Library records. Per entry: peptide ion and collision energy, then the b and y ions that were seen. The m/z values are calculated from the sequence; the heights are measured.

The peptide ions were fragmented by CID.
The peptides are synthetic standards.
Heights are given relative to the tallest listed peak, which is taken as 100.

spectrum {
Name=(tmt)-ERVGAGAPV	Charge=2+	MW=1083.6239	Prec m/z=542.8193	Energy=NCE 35
m/e	rel. int.	annotation
870.500	100	b7
215.139	95	y2
435.753	78	b7++
484.280	76	b8++
400.235	39	b6++
726.426	17	y8
799.462	15	b6
515.314	10	b2
359.213	9	b1
742.441	6	b5
336.206	5	b4++
363.716	5	y8++
371.724	5	b5++
414.235	4	y5
614.382	4	b3
286.176	3	y3
471.256	3	y6
570.325	2	y7
671.404	2	b4
}

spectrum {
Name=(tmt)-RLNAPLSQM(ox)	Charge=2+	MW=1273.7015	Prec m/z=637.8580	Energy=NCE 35
m/e	rel. int.	annotation
555.335	100	b8++
591.281	43	y5
684.435	43	b4
613.398	29	b3
894.572	29	b6
981.604	29	b7
447.790	14	b6++
491.306	14	b7++
1109.663	14	b8
}

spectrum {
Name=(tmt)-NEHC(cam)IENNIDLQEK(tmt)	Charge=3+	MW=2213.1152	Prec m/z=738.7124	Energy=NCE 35
m/e	rel. int.	annotation
677.325	100	b9++
620.783	85	b8++
861.488	66	y5
791.380	43	b11++
855.409	43	b12++
633.377	41	y3
505.318	40	y2
919.931	31	b13++
746.461	21	y4
506.740	20	b6++
376.276	19	y1
563.761	14	b7++
610.315	13	b3
883.429	12	b5
974.572	11	y6
385.676	9	b4++
1012.472	9	b6
442.218	7	b5++
770.345	5	b4
1088.615	5	y7
473.256	4	b2
487.790	4	y6++
1126.515	3	b7
1202.658	3	y8
802.911	2	y11++
871.441	2	y12++
1331.700	2	y9
305.661	1	b3++
344.213	1	b1
1240.558	1	b8
}

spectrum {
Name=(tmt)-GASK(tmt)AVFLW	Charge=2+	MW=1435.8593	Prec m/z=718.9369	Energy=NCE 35
m/e	rel. int.	annotation
560.350	100	b7++
616.892	96	b8++
486.816	45	b6++
437.282	15	b5++
401.763	6	b4++
972.624	5	b6
873.556	3	b5
1119.693	3	b7
1079.645	2	y7
287.192	1	b1
318.181	1	y2
358.229	1	b2
445.261	1	b3
465.250	1	y3
564.318	1	y4
802.519	1	b4
992.613	1	y6
1150.682	1	y8
}